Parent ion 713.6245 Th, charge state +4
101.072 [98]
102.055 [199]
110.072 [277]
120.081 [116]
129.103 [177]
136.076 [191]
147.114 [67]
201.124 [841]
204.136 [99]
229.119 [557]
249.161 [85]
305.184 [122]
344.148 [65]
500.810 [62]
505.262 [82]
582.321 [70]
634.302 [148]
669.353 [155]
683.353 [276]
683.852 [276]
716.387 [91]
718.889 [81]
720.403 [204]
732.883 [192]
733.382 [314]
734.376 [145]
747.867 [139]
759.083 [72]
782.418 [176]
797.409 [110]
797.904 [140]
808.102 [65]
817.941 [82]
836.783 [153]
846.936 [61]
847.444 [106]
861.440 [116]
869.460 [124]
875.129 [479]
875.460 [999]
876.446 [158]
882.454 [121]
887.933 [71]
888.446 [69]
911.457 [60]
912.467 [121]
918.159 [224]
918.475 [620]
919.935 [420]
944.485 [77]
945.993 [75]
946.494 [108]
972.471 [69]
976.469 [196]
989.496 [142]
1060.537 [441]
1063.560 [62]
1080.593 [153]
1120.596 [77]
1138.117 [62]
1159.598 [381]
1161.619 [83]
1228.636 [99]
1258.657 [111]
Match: VEDSFDPIRLGGIGHVVAQQVEEATGK - 0.99
Modified residues: none | Elemental formula: C124H199N35O42 | Precursor error: +6.2 ppm | Share of listed intensity explained: 56% | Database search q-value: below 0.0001 | Measured neutral mass: 2850.469 Da | Residues the ladder does not order: V1-E2, S4-D6, P7-H15, E23-A24
Fragment ions: 101.07 [Imm-Q], 102.06 [Imm-E], 110.07 [Imm-H], 120.08 [Imm-F], 129.10 [y1-H2O], 147.11 [y1], 201.12 [a2], 204.14 [y2], 229.12 [b2], 305.18 [y3], 344.15 [b3], 505.26 [y5], 634.30 [y6], 720.40 [y21+++], 733.38 [y7], 797.41 [b15++], 797.90 [b15++ iso1], 836.78 [y24+++], 846.94 [b16++], 847.44 [b16++ iso1], 861.44 [y8], 875.13 [y25+++], 875.46 [y25+++ iso1], 972.47 [y9-NH3], 989.50 [y9], 1060.54 [y10], 1159.60 [y11], 1258.66 [y12]

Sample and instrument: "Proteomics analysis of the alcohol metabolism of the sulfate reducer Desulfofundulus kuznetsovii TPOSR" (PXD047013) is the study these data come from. Sample from Desulfofundulus sp. TPOSR. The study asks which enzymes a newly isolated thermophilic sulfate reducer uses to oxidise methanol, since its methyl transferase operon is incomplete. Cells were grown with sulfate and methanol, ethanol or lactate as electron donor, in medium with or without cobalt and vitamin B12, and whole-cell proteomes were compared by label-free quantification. Conditions of this sample: strain: TPOSR (DSM 110707); genome: GCF_011393055.1; material: cells; treatment: lactate (20 mM) as electron donor; time: mid-exponential phase. The peptides result from digestion with trypsin. The peptide ions were fragmented by HCD; the mass spectrometer was Orbitrap Exploris 480.